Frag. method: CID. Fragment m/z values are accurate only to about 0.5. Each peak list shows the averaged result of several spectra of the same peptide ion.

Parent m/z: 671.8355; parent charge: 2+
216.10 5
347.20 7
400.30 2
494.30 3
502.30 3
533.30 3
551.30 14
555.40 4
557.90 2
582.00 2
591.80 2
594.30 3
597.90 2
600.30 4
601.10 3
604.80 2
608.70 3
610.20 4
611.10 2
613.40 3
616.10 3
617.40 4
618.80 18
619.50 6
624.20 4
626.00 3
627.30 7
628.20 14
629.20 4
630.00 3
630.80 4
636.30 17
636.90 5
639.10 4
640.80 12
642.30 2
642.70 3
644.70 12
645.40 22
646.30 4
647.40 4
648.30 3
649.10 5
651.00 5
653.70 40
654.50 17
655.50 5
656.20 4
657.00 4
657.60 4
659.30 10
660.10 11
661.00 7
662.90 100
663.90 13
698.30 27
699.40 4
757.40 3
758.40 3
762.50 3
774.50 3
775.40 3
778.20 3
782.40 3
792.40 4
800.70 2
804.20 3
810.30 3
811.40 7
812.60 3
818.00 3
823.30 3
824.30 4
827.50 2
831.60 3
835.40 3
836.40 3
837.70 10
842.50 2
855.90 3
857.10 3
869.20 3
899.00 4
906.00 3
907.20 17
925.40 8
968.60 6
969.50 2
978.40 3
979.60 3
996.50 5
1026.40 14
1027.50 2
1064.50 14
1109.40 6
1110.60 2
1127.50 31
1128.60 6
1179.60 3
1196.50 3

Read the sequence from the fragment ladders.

Precursor m/z 671.8355 at 2+ works out to 1341.656 Da neutral mass.

y series from the C-terminal end, starting value H2O + H+ (19.018):
y 347.20: +328.18 = a stretch of undetermined residues
y 494.30: +147.10 = F
y 551.30: +57.00 = G
y 698.30: +147.00 = F
y 811.40: +113.10 = L/I
y 925.40: +114.00 = N
y 1026.40: +101.00 = T
y 1127.50: +101.10 = T
Taking the last y ion from MH+ leaves 215.16 = a gap that fits K/Q + S, or N + T (order open)

Take a proton (1.007) as the start and read the b series from the N-terminus:
b2 216.10: +215.09 = a gap that fits K/Q + S, or N + T (order open)
b 645.40: +429.30 = a stretch of undetermined residues
b 792.40: +147.00 = F
b 996.50: +204.10 = a gap that fits C + T, or F + G, or G + M(+15.99) (order open)
b 1196.50: +200.00 = a gap that fits A + E, or C + P, or L/I + S, or T + V (order open)
The gap from the last b ion to the whole peptide (MH+, less water) is 128.15, which corresponds to K/Q

Sequence with mass gaps: [215.09]TTNLFGF[200.00](K/Q). Each L may be isoleucine.

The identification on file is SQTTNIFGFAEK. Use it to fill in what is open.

SQ weighs 215.091, for the gap of 215.09.
AE weighs 200.080, for the gap of 200.00.
Peptide mass: 1341.656 Da (calculated).

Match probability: 99%
Fragment matches: y3+ 347.20, y4+ 494.30, y5+ 551.30, y6+ 698.30, y7+ 811.40, y8+ 925.40, y9+ 1026.40, y10+ 1127.50, b2+ 216.10, b6+ 645.40, b7+ 792.40, b9+ 996.50, b11+ 1196.50, b6-H2O+ 627.30, b9-H2O+ 978.40, b6-NH3+ or y11++ 628.20, prec-H2O++ 662.90, b6+ iso1 646.30, y6+ iso1 699.40, y7+ iso1 812.60, y9+ iso1 1027.50, y10+ iso1 1128.60